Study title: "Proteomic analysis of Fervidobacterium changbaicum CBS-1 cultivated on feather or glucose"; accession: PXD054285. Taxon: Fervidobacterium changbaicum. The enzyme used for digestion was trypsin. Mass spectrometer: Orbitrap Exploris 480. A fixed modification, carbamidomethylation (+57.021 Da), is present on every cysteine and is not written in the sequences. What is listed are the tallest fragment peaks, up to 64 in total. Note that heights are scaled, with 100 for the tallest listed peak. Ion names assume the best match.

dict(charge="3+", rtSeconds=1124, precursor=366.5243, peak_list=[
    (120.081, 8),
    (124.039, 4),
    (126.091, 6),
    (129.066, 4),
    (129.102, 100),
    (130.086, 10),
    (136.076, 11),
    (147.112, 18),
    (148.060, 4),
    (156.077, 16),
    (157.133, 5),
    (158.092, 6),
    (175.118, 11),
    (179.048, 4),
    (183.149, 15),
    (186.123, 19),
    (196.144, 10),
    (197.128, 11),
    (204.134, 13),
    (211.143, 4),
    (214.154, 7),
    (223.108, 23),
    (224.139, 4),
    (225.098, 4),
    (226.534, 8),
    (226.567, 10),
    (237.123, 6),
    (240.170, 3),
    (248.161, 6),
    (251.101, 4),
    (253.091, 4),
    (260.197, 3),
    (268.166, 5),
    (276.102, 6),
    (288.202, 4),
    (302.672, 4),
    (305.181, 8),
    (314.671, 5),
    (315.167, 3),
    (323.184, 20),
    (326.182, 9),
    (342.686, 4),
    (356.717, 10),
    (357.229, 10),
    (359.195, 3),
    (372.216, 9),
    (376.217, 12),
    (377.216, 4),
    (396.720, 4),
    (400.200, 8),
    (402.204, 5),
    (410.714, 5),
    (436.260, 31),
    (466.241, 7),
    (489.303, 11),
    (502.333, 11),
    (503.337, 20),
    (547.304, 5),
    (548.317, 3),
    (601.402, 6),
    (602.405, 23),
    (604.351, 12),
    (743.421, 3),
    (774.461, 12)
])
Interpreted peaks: 147.112: y1 +K | 248.161: y2 +T | 547.304: y5 +GIE | 342.686: y6 2+ +H | 400.200: y7 2+ +D | 129.102: y1-H2O | 130.086: y1-NH3 | 359.195: y3-H2O | 158.092: a2
Leading candidate: NAIDHGIETK, strong, 90%
PTMs: none
Calculated mass: 1096.5513 Da
Share of listed intensity explained: 25%
Backbone bonds with an ion: 5 of 9
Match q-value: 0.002
Organism: Fervidobacterium changbaicum
Order not fixed by the main ion series: N1-I3, G6-E8